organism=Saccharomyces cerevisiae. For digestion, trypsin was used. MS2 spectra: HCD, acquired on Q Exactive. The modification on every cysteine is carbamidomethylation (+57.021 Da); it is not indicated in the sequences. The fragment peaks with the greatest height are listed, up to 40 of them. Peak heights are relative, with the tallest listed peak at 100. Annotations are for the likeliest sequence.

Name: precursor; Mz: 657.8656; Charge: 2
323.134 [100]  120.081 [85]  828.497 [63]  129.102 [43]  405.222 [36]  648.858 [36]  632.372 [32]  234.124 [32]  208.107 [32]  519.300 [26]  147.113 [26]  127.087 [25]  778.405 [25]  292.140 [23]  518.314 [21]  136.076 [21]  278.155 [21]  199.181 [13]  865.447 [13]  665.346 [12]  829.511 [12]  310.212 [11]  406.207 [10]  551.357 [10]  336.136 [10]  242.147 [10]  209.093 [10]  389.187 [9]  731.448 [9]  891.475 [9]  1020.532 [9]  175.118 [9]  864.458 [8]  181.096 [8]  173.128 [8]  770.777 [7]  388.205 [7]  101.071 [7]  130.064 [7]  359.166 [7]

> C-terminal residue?
It is lysine (K).

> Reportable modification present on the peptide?
Modifications to report: none.

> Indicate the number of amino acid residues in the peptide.
Length: 11 residues.

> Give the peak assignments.
b3-NH3	323.134
immonium F	120.081
y7	828.497
y1-H2O	129.102
precursor-H2O^2	648.858
y5	632.372
b2-H2O	208.107
y4	519.300
y1	147.113
y2	278.155
b6-H2O	665.346
int PVL	310.212
y3	406.207
int PVLLQ	551.357
int LQ	242.147
b2-NH3	209.093
y3-NH3	389.187
y6	731.448
b9-NH3	1020.532
a1	101.071

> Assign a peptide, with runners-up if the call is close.
- QPNFPVLLQMK, 99%

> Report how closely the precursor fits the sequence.
The error is +0.1 ppm relative to the theoretical m/z of 657.8656.